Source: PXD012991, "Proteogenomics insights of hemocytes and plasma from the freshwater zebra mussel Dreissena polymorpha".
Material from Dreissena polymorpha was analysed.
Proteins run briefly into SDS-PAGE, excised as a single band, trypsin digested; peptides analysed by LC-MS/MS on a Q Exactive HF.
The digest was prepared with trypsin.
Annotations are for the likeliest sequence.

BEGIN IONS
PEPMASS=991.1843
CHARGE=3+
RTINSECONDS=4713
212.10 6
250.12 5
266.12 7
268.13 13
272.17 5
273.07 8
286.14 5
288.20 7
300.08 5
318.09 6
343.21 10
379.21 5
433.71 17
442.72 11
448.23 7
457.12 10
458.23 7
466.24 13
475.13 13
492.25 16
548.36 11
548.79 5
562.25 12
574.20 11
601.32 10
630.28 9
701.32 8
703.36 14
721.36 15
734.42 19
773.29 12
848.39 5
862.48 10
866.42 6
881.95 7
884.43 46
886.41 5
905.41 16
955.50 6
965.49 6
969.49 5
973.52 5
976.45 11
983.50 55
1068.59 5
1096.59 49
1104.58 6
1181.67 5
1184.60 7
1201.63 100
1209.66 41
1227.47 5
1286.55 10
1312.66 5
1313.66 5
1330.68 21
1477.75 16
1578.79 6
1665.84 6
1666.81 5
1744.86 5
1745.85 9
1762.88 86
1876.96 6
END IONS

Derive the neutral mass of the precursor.
The m/z less the proton mass (1.00728), all multiplied by 3, is 2970.531 Da.

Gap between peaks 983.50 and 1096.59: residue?
The two peaks differ by 113.09; this matches leucine or isoleucine (L/I), residue mass 113.08.

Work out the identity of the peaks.
212.10 PN internal, 266.12 b_2, 268.13 PST-H2O internal, 286.14 PST internal, 288.20 y_2, 379.21 b_3, 433.71 b_8-H2O^2, 442.72 b_8^2, 448.23 b_4-H2O, 466.24 b_4, 492.25 b_9^2, 548.36 y_4, 548.79 b_10^2, 562.25 PSTFE internal, 601.32 y_10^2, 703.36 b_7-H2O, 721.36 b_7, 734.42 y_6, 862.48 y_7, 866.42 b_8-H2O, 881.95 y_15^2, 884.43 b_8, 955.50 a_9, 965.49 b_9-H2O, 983.50 b_9, 1096.59 b_10, 1104.58 y_9, 1181.67 a_11, 1184.60 y_10-NH3, 1201.63 y_10, 1209.66 b_11, 1312.66 y_11-H2O, 1313.66 y_11-NH3, 1330.68 y_11, 1477.75 y_12, 1578.79 y_13, 1744.86 y_15-H2O, 1745.85 y_15-NH3, 1762.88 y_15

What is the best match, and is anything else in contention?
HQLSPGTYVIIPSTFEPNQQGEFLLR 99%

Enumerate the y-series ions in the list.
y2, y4, y6, y7, y9, y10, y11, y12, y13 and y15.